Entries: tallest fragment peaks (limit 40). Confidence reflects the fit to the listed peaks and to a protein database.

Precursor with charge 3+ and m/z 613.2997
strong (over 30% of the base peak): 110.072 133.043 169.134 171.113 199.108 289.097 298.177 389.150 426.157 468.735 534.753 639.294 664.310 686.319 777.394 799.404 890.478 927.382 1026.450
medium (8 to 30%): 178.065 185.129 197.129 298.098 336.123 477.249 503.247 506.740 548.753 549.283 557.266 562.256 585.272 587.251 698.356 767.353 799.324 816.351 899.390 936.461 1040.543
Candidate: no confident match
Neutral mass: 1836.877 Da

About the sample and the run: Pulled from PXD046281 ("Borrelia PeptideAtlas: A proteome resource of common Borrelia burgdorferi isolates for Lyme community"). The analysed material came from Borreliella burgdorferi. The sample: run type: fraction series; strain: B31-5A4; extract: total proteome, high pH reversed-phase fractionation; fraction: fraction 2.